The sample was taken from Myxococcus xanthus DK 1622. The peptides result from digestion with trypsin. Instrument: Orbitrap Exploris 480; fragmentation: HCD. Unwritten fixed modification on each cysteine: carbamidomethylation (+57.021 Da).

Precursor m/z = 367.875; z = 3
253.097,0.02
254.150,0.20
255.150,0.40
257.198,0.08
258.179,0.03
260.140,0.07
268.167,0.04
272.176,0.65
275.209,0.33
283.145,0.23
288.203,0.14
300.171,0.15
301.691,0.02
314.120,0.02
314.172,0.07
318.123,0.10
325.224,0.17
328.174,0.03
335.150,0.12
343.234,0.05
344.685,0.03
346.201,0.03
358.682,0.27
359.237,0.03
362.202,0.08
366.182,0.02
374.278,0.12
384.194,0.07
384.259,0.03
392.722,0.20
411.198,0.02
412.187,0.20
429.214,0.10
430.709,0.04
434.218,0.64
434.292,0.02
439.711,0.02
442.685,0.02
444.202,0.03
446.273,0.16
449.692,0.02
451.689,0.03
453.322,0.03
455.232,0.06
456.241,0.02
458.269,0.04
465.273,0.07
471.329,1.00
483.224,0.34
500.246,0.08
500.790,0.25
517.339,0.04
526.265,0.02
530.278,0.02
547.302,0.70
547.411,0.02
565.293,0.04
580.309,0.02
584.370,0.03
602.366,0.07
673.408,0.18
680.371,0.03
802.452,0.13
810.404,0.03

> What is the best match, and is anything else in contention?
WIEAMPVKK (near certain)

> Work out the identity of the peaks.
y4 = 471.329; a2 = 272.176; y2 = 275.209; y7-H2O^2 = 392.722; y6 = 673.408; internal-PVK = 325.224; b2 = 300.171; y7 = 802.452; y3 = 374.278; b3 = 429.214; b4 = 500.246; y2-H2O = 257.198; precursor-NH3^3 = 362.202; internal-IEA = 314.172; y5 = 602.366; y8^2 = 458.269; y4-H2O = 453.322; y2-NH3 = 258.179; y5^2 = 301.691

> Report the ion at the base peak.
Ion: y4. m/z: 471.329. Corresponds to the last 4 residues (PVKK), charge 1+.

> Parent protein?
Lipoprotein (MXAN_6225, Q1CZ17), residues 360 to 368.

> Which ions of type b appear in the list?
b2, b3 and b4.